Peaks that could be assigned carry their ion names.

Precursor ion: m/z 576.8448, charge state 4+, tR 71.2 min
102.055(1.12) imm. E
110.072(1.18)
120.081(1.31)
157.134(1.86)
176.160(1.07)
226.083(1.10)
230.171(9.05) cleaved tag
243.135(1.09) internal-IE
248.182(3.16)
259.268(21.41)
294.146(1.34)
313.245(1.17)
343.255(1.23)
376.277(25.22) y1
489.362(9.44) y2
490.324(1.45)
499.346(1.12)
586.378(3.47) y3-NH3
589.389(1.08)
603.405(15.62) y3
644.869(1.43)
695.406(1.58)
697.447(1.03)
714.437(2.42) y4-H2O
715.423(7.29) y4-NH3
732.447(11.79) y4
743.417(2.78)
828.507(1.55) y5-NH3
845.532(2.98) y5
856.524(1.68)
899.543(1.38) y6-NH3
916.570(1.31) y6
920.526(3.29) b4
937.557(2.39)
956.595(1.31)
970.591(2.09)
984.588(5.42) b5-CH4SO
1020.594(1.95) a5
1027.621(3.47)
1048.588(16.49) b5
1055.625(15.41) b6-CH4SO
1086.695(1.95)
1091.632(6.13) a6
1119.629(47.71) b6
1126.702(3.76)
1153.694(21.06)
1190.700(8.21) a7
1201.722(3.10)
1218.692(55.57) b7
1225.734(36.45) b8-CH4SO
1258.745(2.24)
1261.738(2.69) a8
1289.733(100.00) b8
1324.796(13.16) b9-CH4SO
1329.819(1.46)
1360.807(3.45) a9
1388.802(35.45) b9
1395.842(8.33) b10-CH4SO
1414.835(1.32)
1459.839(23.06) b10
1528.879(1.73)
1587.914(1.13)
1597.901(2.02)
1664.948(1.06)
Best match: [+229.1629]-K[+229.1629]GM[+15.9949]EQAVAVAIENLK[+229.1629] (confidence 99%)
Elemental formula: C93[13C]12H181N22[15N]3O29S
Calculated monoisotopic mass: 2303.3491 Da
Explained intensity: 83%
Measured neutral mass: 2303.350 Da

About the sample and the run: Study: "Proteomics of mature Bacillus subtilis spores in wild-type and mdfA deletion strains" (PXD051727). Organism: Bacillus subtilis PY79. The sample: strain: PY79; material: mature spores; extract: high pH reversed-phase peptide fraction; fraction: 6. Enzyme used for proteolysis: trypsin. Acquired on Orbitrap Fusion.